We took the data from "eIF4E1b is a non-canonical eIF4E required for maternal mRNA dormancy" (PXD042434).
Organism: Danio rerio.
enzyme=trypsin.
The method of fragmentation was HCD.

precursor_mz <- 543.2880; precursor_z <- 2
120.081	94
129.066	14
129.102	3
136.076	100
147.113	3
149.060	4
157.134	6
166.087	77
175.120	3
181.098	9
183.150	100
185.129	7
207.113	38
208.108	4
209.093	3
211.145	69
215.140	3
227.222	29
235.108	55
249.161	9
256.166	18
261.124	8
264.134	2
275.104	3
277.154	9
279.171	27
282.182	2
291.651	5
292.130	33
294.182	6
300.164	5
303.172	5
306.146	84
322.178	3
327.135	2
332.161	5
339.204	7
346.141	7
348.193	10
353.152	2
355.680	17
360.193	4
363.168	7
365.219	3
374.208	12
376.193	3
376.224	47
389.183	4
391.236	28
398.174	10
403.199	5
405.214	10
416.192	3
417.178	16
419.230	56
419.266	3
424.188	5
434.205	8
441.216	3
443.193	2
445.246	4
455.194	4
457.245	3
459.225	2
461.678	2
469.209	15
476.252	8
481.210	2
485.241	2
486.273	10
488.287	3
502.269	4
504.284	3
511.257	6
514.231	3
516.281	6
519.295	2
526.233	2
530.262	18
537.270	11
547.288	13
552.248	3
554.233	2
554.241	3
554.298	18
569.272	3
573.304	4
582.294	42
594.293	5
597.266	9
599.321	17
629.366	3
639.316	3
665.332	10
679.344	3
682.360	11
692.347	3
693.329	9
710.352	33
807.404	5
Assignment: YAALYQPLF
ID confidence: 99%
Close rivals: n/a
PTMs: none; Chemical formula: C55H76N10O13; Error: +1.9 ppm; Bond coverage: 7 of 8; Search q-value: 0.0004; Precursor neutral mass: 1084.561 Da; Termini: one end was not made by the enzyme
Ion assignments: Imm-Y 136.076, int(PL-CO) 183.150, Imm-F 120.081, b3 306.146, y1 166.087, int(PL) 211.145, b4 419.230, b2 235.108, y3 376.224, b5 582.294, a2 207.113, int(YQ) 292.130, b6 710.352, a4 391.236, y2 279.171, a5 554.298, int(AAL) 256.166, a6 682.360, y4-H2O 486.273, int(ALY) 348.193, int(LYQ) 405.214, int(LY) 277.154, b6-NH3 693.329, int(LY-CO) 249.161, int(ALYQ) 476.252, int(AL) 185.129, int(QPL) 339.204, int(AL-CO) 157.134, b7 807.404, int(LYQP) 502.269, int(YQP) 389.183, b6-H2O 692.347, y4 504.284, int(YQ-CO) 264.134